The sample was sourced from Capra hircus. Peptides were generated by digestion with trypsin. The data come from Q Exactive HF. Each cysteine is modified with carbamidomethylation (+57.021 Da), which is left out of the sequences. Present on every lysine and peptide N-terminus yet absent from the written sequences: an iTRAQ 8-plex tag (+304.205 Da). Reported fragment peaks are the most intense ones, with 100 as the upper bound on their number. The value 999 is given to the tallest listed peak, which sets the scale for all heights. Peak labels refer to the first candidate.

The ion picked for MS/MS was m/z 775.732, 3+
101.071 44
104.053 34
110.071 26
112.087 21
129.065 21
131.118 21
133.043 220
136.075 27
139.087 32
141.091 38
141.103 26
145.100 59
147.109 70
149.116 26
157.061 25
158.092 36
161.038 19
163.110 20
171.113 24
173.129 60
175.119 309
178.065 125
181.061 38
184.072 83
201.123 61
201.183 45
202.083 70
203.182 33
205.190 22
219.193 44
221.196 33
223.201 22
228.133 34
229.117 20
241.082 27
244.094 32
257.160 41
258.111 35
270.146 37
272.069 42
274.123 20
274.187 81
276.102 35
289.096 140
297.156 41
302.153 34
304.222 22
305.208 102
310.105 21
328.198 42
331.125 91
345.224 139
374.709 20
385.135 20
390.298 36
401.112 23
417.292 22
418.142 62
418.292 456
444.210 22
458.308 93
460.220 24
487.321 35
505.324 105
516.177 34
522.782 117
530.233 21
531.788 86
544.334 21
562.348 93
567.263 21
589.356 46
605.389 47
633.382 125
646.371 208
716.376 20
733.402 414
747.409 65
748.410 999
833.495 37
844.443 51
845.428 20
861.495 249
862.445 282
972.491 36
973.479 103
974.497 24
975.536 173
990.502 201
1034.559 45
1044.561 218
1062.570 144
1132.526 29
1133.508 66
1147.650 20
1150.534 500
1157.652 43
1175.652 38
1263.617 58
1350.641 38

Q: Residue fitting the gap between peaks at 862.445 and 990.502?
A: A residue mass of 128.059, that of glutamine (Q), matches the observed gap of 128.057.

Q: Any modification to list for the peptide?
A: Negative.

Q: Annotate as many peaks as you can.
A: 748.410: b5, 1150.534: y10, 418.292: b1, 733.402: y7, 175.119: y1, 862.445: y8, 861.495: b6, 133.043: imm(C(cam)), 1044.561: b8-H2O, 646.371: y6, 990.502: y9, 975.536: b7, 1062.570: b8, 289.096: internal CQ, 345.224: y3, 633.382: b4, 505.324: b2, 973.479: y9-NH3, 562.348: b3, 458.308: y4, 331.125: internal SGAD, 184.072: internal NS-H2O, 274.187: y2, 202.083: internal NS, 1133.508: y10-NH3, 201.123: internal SI, 173.129: internal SI-CO, 1263.617: y11, 844.443: y8-H2O, 605.389: a4, 101.071: imm(Q), 1157.652: b9-H2O, 328.198: y3-NH3, 257.160: y2-NH3, 1175.652: b9, 1350.641: y12, 390.298: a1, 972.491: y9-H2O, 158.092: y1-NH3, 276.102: internal SGM, 487.321: b2-H2O, 104.053: imm(M), 228.133: internal IN, 302.153: internal GML, 244.094: internal GAD, 1132.526: y10-H2O, 171.113: internal AV, 544.334: b3-H2O, 112.087: imm(R-NH3), 567.263: y10-NH3^2, 129.065: internal GA, 274.123: internal IC, 229.117: internal DI, 716.376: y7-NH3, 845.428: y8-NH3

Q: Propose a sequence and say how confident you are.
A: ISGADINSICQESGMLAVR (prob. 99%)

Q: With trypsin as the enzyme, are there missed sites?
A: No.

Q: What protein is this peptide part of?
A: 26S proteasome regulatory subunit 6B (PSMC4, A0A452EVH8), residues 370 to 388 (other genes whose proteins hold it: 1).

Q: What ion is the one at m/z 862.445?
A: m/z 862.445 is assigned as y8, that is, the last 8 residues (ESGMLAVR), charge 1+.